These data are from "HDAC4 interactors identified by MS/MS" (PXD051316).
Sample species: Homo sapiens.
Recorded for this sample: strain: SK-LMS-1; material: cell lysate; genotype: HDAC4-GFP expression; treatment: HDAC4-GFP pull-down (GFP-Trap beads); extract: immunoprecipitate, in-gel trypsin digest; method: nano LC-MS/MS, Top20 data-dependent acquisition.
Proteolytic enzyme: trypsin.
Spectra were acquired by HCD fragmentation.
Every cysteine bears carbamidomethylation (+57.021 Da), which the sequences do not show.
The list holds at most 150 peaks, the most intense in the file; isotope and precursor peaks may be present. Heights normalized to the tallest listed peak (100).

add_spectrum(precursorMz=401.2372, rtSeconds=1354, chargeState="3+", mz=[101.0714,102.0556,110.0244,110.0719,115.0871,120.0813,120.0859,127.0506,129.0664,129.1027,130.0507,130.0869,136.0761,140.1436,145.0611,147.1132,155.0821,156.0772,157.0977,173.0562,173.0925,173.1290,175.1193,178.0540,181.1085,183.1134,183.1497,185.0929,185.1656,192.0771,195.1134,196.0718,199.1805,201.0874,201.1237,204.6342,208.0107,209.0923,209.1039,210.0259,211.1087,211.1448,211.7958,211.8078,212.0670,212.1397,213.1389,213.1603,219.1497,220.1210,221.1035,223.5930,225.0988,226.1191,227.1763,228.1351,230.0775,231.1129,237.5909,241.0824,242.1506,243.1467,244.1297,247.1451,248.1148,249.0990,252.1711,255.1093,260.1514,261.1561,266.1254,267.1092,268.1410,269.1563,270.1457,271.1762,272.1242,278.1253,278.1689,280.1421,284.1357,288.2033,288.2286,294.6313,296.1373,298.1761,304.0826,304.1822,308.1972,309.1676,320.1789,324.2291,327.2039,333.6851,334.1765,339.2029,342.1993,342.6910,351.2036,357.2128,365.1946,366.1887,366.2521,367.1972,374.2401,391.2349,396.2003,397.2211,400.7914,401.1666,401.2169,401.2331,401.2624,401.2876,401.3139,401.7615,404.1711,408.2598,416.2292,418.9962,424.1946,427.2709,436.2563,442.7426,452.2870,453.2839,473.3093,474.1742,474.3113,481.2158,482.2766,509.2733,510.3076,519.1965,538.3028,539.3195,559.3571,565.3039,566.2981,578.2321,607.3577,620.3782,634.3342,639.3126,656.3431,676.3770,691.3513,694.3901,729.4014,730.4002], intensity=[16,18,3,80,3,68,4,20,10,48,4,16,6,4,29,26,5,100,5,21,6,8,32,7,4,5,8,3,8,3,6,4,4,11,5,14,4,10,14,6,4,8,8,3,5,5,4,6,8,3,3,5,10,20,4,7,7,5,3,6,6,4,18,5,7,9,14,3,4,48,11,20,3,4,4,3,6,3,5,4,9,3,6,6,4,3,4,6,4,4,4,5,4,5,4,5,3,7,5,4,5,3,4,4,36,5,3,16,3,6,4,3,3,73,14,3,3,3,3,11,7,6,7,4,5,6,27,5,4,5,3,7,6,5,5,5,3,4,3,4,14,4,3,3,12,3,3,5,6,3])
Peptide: KDLIQMVLNK
P(correct): 99%
Monoisotopic mass: 1200.6900 Da
Mass error: -0.2 ppm
Share of listed intensity explained: 20%
Backbone bonds with an ion: 6 of 9
From protein: Fibrous sheath-interacting protein 2 (FSIP2, Q5CZC0)
Protein positions: 2630-2639
Protein's organism: Homo sapiens
Residues whose order the peaks leave open: K1-D2, I4-M6
Fragment assignments: immonium Q 101.0714, y1-H2O 129.1027, y1-NH3 130.0869, y1 147.1132, b2-H2O 226.1191, y2-H2O 243.1467, b2 244.1297, y2 261.1561, b3-H2O 339.2029, b3 357.2128, y3 374.2401, b4-H2O 452.2870, y4 473.3093, y4+i 474.3113, b6 729.4014, b6+i 730.4002